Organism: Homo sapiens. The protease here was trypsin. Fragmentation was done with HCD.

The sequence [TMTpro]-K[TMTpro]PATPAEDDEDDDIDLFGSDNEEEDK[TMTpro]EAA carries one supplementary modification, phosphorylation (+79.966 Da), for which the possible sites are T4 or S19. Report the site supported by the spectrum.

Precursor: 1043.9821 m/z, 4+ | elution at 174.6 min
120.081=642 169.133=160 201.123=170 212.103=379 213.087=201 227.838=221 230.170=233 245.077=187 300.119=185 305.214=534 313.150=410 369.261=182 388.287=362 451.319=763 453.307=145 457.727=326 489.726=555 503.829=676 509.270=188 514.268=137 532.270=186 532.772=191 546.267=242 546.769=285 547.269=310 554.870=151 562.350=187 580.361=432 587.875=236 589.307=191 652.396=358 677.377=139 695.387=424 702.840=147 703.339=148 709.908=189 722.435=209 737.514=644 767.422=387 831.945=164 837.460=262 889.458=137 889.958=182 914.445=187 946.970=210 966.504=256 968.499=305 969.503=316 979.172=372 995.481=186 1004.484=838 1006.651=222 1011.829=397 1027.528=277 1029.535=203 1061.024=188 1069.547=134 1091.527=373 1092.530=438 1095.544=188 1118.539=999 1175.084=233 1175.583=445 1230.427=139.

The peptide is [TMTpro]-K[TMTpro]PATPAEDDEDDDIDLFGS[Phospho]DNEEEDK[TMTpro]EAA, with the modification on S19. Judged by b4++ at 503.829, b13++ at 1004.484 and b15++ at 1118.539, the fit is to S19 and not to T4.

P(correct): 0.99
Interpreted peaks:
mz,ion
120.081,F immonium
305.214,whole tag
369.261,b1++
453.307,b3++
503.829,b4++
587.875,b6++
652.396,b7++
677.377,int. EDK[TMTpro]
709.908,b8++
722.435,y4
737.514,b1
767.422,b9++
831.945,b10++
837.460,y5
889.458,b11++
889.958,b11++ 13C
946.970,b12++
966.504,y6
995.481,b13-H2O++
1004.484,b13++
1006.651,b4
1061.024,b14++
1095.544,y7
1118.539,b15++
1175.084,b16++
1175.583,b16++ 13C